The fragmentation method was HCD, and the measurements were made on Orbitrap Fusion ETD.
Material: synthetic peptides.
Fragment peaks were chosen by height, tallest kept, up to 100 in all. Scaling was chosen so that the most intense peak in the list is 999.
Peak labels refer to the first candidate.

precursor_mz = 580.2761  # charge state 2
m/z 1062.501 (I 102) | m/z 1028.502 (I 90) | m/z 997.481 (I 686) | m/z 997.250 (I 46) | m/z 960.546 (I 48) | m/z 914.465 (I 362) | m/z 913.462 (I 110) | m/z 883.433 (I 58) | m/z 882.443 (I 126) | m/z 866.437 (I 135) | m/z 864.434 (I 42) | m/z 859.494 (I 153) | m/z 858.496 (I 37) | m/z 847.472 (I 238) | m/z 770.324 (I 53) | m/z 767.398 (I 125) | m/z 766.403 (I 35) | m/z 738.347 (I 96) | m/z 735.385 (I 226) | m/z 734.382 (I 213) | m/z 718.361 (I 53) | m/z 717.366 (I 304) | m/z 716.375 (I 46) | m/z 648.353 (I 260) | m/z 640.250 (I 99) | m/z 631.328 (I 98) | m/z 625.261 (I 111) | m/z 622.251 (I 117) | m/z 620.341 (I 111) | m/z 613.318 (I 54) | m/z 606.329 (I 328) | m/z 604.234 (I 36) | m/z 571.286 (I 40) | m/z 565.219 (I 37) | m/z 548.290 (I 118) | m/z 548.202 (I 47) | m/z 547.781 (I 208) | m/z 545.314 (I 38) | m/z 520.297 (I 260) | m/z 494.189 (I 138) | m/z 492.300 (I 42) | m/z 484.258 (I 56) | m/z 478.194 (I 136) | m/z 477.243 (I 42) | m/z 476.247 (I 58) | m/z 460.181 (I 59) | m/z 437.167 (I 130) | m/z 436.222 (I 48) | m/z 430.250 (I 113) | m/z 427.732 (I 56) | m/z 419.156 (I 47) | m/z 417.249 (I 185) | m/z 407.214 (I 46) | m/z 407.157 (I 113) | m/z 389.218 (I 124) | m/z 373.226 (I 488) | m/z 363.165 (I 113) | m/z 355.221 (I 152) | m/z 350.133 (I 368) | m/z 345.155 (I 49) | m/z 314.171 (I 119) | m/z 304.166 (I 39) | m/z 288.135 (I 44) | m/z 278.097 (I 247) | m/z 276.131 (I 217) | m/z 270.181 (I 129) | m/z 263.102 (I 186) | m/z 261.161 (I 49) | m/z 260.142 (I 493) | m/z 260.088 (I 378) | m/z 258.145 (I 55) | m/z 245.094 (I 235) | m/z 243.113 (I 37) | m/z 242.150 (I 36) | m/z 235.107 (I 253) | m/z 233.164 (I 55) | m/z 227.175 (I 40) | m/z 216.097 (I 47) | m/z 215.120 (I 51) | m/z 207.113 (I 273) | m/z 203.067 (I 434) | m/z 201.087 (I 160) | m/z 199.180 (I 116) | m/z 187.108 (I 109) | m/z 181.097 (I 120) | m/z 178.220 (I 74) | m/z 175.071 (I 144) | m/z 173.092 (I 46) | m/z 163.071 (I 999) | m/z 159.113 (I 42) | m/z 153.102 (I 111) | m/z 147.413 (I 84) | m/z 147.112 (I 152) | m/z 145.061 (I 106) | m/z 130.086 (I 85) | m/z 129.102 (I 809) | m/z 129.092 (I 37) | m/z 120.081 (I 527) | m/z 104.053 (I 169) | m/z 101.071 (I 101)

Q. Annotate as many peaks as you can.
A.
- 163.071: y2 +SG
- 278.097: y3 +D
- 640.250: y6 +QSF
- 1028.502: y9 +KIF
- 260.142: b2 +MK
- 373.226: b3 +I
- 520.297: b4 +F
- 648.353: b5 +Q
- 735.385: b6 +S
- 997.481: b8 +FD
- 145.061: y2-18
- 260.088: y3-18
- 407.157: y4-18
- 494.189: y5-18
- 622.251: y6-18
- 243.113: b2-17
- 631.328: b5-17
- 717.366: b6-18
- 718.361: b6-17
- 864.434: b7-18
- 492.300: a4
- 175.071: internal DS-28
- 203.067: internal DS
- 207.113: internal SF-28
- 216.097: internal QS
- 233.164: internal IF-28
- 235.107: internal SF
- 261.161: internal IF
- 263.102: internal FD
- 276.131: internal FQ
- 345.155: internal FQS-18
- 350.133: internal SFD
- 363.165: internal FQS
- 389.218: internal IFQ
- 437.167: internal SFDS
- 476.247: internal IFQS
- 478.194: internal QSFD
- 101.071: immonium Q
- 104.053: immonium M
- 120.081: immonium F

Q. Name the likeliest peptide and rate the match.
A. MKIFQSFDSG
P(correct): 0.99

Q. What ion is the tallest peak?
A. The identity of the m/z 163.071 peak is y2: the last 2 residues (SG), charge 1+.

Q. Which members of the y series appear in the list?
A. y2, y3, y6 and y9.